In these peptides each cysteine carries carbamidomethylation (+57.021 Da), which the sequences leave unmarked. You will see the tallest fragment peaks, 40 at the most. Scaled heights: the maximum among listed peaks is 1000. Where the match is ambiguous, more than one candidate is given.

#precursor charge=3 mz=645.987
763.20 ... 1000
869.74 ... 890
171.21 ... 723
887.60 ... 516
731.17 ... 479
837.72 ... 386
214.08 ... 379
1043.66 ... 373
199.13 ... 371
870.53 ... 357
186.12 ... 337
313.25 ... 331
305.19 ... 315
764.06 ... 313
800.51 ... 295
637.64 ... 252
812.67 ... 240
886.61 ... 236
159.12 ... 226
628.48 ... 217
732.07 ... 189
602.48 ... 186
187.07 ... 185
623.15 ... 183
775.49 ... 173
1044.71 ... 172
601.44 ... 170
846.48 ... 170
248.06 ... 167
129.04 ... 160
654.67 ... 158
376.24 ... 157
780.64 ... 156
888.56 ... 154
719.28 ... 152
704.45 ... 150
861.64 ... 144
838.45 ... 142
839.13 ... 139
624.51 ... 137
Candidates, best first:
#1 VVNVSEGALEDRNM[Oxidation]TTGK [90%]
Mods: oxidation on M14; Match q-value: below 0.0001; Source protein: Protein yippee-like (TGME49_226640, A0A125YHN8); Species: Toxoplasma gondii; Observed mass: 1934.939 Da
Peaks accounted for:
763.20 ... 1000 <y14^2>
869.74 ... 890 <y16^2>
171.21 ... 723 <a2>
887.60 ... 516 <n/a>
731.17 ... 479 <n/a>
837.72 ... 386 <n/a>
214.08 ... 379 <n/a>
1043.66 ... 373 <n/a>
199.13 ... 371 <b2>
870.53 ... 357 <n/a>
186.12 ... 337 <y2-H2O>
313.25 ... 331 <b3>
305.19 ... 315 <y3>
764.06 ... 313 <n/a>
800.51 ... 295 <n/a>
637.64 ... 252 <n/a>
812.67 ... 240 <y15^2>
886.61 ... 236 <b17-H2O^2>
159.12 ... 226 <n/a>
628.48 ... 217 <b6>
732.07 ... 189 <n/a>
602.48 ... 186 <n/a>
187.07 ... 185 <n/a>
623.15 ... 183 <n/a>
775.49 ... 173 <n/a>
1044.71 ... 172 <n/a>
601.44 ... 170 <n/a>
846.48 ... 170 <n/a>
248.06 ... 167 <n/a>
129.04 ... 160 <y1-H2O>
654.67 ... 158 <y12^2>
376.24 ... 157 <n/a>
780.64 ... 156 <n/a>
888.56 ... 154 <n/a>
719.28 ... 152 <y13^2>
704.45 ... 150 <n/a>
861.64 ... 144 <n/a>
838.45 ... 142 <n/a>
839.13 ... 139 <n/a>
624.51 ... 137 <n/a>

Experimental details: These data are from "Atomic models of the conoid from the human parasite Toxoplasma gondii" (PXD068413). The sample was taken from Toxoplasma gondii. The proteins underwent trypsin digestion. Acquisition instrument: Orbitrap Eclipse. The fragment scans are low resolution (about ±0.5 m/z).